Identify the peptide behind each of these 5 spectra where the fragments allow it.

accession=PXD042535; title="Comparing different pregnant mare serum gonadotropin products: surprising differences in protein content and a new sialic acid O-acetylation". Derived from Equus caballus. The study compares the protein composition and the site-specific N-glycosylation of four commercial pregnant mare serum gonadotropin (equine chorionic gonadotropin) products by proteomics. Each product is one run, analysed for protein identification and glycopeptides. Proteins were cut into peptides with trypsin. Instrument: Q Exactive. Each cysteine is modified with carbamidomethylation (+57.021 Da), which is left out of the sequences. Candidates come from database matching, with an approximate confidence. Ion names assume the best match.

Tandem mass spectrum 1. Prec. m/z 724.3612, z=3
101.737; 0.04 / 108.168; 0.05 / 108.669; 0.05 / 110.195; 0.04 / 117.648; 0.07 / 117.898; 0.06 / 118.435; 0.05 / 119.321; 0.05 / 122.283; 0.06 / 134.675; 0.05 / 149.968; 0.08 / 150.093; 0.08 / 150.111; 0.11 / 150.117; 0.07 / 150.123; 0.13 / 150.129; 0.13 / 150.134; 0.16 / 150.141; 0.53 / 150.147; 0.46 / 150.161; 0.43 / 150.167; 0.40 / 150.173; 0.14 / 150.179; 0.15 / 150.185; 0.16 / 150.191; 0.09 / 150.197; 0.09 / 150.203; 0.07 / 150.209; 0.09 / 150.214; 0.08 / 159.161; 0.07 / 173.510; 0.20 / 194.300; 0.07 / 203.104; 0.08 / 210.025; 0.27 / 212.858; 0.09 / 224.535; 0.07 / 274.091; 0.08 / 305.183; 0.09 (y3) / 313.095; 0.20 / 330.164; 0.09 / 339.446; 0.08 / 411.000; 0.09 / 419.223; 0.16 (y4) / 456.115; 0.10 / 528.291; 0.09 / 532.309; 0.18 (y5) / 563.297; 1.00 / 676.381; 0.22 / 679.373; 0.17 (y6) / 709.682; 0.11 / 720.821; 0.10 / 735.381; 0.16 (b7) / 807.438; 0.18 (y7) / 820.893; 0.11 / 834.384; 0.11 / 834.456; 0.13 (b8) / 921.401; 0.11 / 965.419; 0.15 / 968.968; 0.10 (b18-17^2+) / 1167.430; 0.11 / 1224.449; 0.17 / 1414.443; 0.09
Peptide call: LGEHNIAVTEGNEQFINSAK
Confidence: 90%
Bonds covered: 7 of 19; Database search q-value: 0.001

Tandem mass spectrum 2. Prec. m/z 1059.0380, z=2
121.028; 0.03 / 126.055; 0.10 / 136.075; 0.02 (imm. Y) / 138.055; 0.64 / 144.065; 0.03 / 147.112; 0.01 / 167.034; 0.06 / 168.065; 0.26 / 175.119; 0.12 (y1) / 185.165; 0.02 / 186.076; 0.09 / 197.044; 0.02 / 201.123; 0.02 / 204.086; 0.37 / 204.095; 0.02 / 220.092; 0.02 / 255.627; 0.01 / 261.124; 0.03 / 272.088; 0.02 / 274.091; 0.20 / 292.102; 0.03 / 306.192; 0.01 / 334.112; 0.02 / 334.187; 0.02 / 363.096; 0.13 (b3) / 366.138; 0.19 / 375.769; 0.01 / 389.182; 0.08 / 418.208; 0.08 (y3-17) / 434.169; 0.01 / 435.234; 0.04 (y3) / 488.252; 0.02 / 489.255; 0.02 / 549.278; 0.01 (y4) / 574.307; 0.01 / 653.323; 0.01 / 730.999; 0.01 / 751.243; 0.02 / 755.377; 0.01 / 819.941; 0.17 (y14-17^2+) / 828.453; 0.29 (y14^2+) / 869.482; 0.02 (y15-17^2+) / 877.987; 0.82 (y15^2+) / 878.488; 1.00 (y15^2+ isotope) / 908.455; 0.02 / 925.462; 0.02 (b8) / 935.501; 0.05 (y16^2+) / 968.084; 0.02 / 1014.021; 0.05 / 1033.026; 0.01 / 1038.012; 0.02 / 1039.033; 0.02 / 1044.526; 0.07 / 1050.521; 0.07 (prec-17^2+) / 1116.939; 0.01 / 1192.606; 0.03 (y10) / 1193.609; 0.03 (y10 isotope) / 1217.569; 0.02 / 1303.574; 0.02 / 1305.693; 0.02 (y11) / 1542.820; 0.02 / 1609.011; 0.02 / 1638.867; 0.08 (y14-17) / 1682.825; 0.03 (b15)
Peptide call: SCDVPPRLPFASLQNPYR
Confidence: 90%
Bonds covered: 8 of 17; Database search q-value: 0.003

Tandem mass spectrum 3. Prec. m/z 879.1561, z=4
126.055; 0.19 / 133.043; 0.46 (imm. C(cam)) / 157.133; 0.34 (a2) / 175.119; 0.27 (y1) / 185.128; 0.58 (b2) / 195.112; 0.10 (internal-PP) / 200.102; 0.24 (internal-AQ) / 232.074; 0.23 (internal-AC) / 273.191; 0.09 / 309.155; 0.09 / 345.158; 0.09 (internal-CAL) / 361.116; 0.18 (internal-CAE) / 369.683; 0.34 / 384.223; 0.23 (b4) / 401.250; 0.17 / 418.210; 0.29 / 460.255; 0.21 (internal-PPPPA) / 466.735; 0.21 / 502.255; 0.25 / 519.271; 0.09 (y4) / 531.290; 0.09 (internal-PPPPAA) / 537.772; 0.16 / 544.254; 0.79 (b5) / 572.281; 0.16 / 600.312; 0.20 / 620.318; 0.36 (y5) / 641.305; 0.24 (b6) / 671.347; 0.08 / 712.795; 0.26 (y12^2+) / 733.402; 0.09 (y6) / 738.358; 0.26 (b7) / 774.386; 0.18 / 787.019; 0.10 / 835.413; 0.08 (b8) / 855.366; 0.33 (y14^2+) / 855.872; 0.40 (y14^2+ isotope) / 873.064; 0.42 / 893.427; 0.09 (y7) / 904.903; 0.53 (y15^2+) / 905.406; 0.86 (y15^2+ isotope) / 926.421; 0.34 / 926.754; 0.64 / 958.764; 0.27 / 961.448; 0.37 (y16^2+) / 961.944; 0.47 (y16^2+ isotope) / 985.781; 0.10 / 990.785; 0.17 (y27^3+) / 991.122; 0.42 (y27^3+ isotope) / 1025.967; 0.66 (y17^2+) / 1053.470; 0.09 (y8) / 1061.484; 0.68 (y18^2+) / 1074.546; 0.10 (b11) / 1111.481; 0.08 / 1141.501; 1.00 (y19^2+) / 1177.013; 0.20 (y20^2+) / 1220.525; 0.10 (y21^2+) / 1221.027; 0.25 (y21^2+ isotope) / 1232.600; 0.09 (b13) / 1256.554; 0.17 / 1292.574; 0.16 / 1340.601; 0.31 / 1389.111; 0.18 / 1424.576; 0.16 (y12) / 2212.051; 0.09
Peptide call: ALAQCPPPPAASACAELVREPGCGCCLTCALR
Confidence: 99%
Bonds covered: 21 of 31; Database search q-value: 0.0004

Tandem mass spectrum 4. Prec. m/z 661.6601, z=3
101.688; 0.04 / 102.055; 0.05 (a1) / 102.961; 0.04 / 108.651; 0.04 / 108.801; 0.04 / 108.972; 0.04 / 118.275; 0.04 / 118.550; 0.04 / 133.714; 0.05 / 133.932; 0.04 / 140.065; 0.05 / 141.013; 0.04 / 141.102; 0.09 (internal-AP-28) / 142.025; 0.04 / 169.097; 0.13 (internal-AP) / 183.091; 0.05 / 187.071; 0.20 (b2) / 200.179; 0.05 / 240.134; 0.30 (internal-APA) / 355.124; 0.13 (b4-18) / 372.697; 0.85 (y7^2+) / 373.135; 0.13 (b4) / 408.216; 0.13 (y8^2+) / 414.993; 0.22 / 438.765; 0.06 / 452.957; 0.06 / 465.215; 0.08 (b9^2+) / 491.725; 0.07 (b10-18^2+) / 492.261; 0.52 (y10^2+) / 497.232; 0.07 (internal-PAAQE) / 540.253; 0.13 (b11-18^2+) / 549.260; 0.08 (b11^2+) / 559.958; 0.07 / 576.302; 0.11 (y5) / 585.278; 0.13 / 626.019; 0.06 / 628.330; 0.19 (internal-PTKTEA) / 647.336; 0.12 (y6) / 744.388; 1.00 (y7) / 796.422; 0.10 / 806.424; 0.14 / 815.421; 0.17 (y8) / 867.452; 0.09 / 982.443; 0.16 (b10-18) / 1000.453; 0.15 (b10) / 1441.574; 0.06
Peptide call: EGGEPTKTEAPAAPAAQETK
Confidence: 90%
Bonds covered: 9 of 19; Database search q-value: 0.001

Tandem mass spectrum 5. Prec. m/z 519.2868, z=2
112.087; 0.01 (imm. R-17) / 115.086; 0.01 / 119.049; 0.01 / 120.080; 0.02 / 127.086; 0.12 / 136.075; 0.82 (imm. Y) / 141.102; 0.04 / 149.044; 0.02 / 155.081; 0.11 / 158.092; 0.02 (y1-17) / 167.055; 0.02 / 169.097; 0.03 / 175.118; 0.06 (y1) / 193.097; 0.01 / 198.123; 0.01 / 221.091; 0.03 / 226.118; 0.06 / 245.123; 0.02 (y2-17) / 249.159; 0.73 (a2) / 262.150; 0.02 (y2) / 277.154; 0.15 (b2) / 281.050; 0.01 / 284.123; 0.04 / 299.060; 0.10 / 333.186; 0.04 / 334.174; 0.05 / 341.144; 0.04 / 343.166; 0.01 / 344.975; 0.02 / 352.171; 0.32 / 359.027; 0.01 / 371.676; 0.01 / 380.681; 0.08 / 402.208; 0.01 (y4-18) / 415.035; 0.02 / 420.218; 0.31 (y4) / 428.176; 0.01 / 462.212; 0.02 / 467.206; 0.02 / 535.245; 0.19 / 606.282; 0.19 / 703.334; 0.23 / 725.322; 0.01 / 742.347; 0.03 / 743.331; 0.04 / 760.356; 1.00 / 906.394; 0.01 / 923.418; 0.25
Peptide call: IYVIEGTSR
Confidence: 45%
Likely co-fragmented peptide: IYGPADSASR (2+), giving y3 333.186, b3 334.174, y5 535.245, y6 606.282, y7 703.334, y8 760.356, y9 923.418